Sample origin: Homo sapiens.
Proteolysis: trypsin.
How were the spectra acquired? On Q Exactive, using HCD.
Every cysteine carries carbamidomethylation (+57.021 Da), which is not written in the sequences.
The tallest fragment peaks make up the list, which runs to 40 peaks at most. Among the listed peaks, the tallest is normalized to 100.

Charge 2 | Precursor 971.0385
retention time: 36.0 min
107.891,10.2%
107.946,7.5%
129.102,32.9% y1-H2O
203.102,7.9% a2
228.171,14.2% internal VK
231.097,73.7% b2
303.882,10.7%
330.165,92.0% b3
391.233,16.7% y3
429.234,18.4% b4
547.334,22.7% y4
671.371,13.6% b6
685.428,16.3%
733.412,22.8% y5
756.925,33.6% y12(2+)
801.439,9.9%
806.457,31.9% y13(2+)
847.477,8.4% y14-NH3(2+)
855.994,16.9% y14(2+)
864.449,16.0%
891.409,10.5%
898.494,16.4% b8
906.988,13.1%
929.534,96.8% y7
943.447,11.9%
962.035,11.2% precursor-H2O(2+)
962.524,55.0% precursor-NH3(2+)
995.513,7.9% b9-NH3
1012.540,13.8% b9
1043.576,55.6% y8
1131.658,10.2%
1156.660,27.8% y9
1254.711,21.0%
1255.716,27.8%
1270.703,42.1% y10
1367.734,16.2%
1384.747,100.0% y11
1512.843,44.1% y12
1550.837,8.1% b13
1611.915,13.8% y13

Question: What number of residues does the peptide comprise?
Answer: 16 residues in total.

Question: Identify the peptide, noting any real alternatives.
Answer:
- TEVVKNNLNPVWRPFK, probability 99%

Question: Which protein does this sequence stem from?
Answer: Copine-3 (CPNE3, O75131), residues 180 to 195.

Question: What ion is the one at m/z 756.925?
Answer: Peak m/z 756.925 -> y12(2+): the last 12 residues (KNNLNPVWRPFK), charge 2+.